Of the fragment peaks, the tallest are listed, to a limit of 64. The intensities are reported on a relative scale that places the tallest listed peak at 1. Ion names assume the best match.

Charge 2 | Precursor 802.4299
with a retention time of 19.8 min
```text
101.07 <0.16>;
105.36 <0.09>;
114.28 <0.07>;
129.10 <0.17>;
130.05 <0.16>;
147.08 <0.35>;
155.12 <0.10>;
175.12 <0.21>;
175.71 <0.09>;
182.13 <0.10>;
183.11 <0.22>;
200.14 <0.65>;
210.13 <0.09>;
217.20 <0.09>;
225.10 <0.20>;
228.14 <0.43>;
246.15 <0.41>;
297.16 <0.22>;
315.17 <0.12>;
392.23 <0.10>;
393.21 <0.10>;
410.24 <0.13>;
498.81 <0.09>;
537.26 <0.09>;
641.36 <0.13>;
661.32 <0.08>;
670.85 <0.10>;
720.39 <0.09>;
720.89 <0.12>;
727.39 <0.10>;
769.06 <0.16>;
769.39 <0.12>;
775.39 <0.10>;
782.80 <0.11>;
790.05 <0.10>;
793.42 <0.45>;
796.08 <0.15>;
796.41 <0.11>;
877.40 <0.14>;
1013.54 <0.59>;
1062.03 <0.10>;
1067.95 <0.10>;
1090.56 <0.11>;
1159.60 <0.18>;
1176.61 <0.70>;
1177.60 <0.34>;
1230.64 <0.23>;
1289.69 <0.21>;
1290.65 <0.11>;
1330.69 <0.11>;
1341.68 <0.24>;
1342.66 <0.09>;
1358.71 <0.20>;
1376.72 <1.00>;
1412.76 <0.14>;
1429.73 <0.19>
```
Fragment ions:
147.08 y1
246.15 y2
641.36 y6
1013.54 y9
1176.61 y10
1289.69 y11
1376.72 y12
228.14 b2
315.17 b3
1159.60 b10
1230.64 b11
1358.71 b12
130.05 y1-NH3
210.13 b2-H2O
297.16 b3-H2O
410.24 b4-H2O
661.32 b6-NH3
1341.68 b12-NH3
670.85 b12-H2O(2+)
720.39 b13-H2O(2+)
720.89 b13-NH3(2+)
101.07 a1
200.14 a2
793.42 p-H2O(2+)
Potential peptides: {"QVSIYSERPVAQVQ": "confident, 99%"}
Mods: none; Calculated monoisotopic mass: 1602.8366 Da; Explained intensity: 63%; Backbone bonds with an ion: 9 of 13; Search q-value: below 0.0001; Organism: Acididesulfobacillus acetoxydans; Neutral mass: 1602.845 Da; Order taken from the database: Q1-V2, S6-R8, P9-V10

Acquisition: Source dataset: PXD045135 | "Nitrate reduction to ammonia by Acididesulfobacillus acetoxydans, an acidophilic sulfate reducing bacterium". Source species: Acididesulfobacillus acetoxydans. Conditions of this sample: strain: DSM 29876; material: cells; medium: anoxic basal medium with glycerol and yeast extract; time: mid-exponential phase; treatment: sulfate as electron acceptor (20 mM sulfate). Digest: trypsin. Note that the data were acquired on Orbitrap Exploris 480 with HCD fragmentation.